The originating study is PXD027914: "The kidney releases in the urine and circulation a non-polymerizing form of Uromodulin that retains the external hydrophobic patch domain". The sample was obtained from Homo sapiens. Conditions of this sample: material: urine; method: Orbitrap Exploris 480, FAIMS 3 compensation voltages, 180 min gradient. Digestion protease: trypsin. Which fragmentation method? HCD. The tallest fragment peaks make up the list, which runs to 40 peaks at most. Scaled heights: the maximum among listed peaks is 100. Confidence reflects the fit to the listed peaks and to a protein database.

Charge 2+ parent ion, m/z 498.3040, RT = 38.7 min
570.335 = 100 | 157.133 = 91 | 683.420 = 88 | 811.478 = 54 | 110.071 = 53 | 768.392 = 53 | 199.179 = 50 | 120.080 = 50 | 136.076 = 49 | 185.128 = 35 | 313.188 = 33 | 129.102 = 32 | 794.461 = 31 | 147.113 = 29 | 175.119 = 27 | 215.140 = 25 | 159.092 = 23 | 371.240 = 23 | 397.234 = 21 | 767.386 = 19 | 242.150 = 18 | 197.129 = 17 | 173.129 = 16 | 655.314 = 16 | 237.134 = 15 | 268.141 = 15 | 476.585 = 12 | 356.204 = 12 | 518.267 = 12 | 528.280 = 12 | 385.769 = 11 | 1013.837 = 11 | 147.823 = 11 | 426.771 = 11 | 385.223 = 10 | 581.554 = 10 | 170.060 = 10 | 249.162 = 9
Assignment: ALQLAQRPV
Est. probability: 99%
Other candidates: -
Molecular formula: C44H78N14O12
Theoretical neutral mass: 994.5924 Da
Mass error: +1.1 ppm
Bonds covered: 5 of 8
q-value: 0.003
Protein: Lysosomal acid glucosylceramidase (GBA1, P04062)
Protein's organism: Homo sapiens
Precursor neutral mass: 994.593 Da
Specificity: one end was not made by the enzyme
Peak labels: 157.13 = a2; 185.13 = b2; 197.13 = y2-18; 215.14 = y2; 242.15 = internal LQ; 313.19 = b3; 356.20 = internal AQR; 371.24 = y3; 570.34 = y5; 683.42 = y6; 811.48 = y7